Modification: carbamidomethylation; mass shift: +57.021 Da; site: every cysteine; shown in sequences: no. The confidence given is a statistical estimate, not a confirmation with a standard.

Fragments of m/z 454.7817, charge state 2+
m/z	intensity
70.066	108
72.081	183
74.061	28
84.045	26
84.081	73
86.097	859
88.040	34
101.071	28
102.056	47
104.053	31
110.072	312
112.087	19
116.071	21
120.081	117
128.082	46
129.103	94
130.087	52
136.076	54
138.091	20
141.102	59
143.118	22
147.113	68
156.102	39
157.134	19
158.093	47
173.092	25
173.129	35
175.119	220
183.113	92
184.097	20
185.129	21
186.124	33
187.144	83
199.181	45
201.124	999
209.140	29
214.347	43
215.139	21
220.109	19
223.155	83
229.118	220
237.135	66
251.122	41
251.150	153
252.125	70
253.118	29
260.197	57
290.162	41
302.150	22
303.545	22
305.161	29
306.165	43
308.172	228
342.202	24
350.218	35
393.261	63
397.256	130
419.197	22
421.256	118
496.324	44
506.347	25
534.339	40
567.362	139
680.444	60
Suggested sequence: DLLAVHLK [confident, 99%]
Mods: none; Elemental formula: C42H73N11O11; Precursor error: -0.3 ppm; Intensity explained: 70%; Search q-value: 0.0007; Neutral mass: 907.549 Da
Ions assigned:
Imm-V	72.081
Imm-K-NH3	84.081
Imm-L/I	86.097
a1	88.040
Imm-H	110.072
y1-H2O	129.103
y1-NH3	130.087
y1	147.113
int LA-CO	157.134
int LA	185.129
a2	201.124
int VH-CO	209.140
int HL-CO	223.155
b2	229.118
int VH	237.135
int HL	251.150
y2	260.197
int AVH	308.172
b3	342.202
int VHL	350.218
y3	397.256
int LAVH	421.256
y4	496.324
y5	567.362
y6	680.444

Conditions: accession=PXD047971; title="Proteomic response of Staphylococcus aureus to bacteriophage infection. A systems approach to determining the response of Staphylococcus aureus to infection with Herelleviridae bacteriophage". The material is from Staphylococcus aureus. Recorded for this sample: strain: SA191REV (sequence type 239); material: cells; medium: LB. Proteolysis was carried out with trypsin. Measured on Q Exactive HF.